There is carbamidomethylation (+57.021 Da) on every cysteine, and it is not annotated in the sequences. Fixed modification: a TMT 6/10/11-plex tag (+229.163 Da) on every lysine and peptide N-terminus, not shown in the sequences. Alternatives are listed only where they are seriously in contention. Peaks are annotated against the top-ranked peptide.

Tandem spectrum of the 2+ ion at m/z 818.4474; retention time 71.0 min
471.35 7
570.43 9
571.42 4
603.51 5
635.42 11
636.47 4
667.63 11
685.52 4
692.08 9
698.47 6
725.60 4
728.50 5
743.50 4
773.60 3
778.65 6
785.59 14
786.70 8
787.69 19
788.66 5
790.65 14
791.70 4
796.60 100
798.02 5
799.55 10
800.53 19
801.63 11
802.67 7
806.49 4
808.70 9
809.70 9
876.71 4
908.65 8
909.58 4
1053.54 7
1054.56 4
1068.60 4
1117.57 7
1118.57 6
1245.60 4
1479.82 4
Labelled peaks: none
Putative IDs:
- ELGLSEVVNYQR - tentative
Observed mass: 1634.880 Da

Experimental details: The sample is from Synechococcus elongatus PCC 7942 = FACHB-805. Conditions of this sample: strain: PCC 7942; time: dawn; extract: soluble supernatant fraction. The digestion used trypsin. Mass spectrometer Orbitrap Fusion Lumos, fragmentation CID. Fragments were measured at unit resolution, so match them within 0.5 m/z.